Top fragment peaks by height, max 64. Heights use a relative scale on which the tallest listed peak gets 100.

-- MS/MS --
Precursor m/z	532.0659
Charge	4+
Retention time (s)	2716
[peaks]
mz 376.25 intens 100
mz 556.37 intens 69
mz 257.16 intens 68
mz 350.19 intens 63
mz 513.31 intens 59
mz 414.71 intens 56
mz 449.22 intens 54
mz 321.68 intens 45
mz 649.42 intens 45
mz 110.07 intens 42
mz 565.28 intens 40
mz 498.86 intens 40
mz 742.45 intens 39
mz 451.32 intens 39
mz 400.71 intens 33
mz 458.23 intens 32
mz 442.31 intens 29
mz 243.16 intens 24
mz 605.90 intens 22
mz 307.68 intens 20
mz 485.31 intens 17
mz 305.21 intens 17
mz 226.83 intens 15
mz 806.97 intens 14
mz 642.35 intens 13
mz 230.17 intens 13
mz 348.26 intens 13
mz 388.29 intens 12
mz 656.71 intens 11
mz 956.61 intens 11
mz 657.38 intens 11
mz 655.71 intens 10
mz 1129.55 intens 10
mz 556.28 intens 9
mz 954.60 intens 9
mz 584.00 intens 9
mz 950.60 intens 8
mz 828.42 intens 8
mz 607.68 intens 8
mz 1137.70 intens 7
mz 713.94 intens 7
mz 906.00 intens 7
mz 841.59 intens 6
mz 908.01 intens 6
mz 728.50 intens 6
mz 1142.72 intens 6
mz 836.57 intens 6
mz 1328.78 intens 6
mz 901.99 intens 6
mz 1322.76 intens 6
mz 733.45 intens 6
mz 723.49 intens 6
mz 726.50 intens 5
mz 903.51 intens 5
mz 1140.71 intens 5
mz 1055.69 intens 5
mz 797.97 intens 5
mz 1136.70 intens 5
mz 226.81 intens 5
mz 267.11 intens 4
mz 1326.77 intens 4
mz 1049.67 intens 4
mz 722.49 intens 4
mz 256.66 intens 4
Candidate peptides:
1. (tmtpro)-AHEGESVDIK(tmtpro)K(tmtpro) [very high, 99%]
Mods: a TMTpro tag on the N-terminus, a TMTpro tag on K10 and a TMTpro tag on K11 | Elemental formula: C75[13C]21H160N18[15N]6O28 | Precursor error: -0.7 ppm | Intensity explained: 76% | Bond coverage: 10 of 10 | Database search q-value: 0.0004 | Taxon: Bdellovibrio bacteriovorus | Residues the ladder does not order: none
Ions assigned: y1 = 451.32; y2^2+ = 442.31; y3^2+ = 498.86; y4^2+ = 556.37; y5^2+ = 605.90; y6^2+ = 649.42; y7^2+ = 713.94; y8^2+ = 742.45; y9^2+ = 806.97; y10^3+ = 584.00; b1 = 376.25; b2 = 513.31; b2^2+ = 257.16; b3 = 642.35; b3^2+ = 321.68; b4^2+ = 350.19; b5 = 828.42; b5^2+ = 414.71; b6^2+ = 458.23; b8 = 1129.55; b8^2+ = 565.28; y8-H2O^2+ = 733.45; y9-H2O^2+ = 797.97; b6-H2O^2+ = 449.22; b8-H2O^2+ = 556.28; a1 = 348.26; a2 = 485.31; int HE = 267.11; imm(H) = 110.07; whole tag = 305.21

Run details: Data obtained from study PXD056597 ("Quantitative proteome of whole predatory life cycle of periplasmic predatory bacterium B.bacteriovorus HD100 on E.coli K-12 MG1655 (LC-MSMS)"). Species sampled: Bdellovibrio bacteriovorus HD100. Sample details: strain: HD100 and K-12 MG1655; material: cell pellet; genotype: wild type; medium: Ca/HEPES buffer. Proteolysis was carried out with trypsin. Analysis was carried out on Orbitrap Fusion Lumos.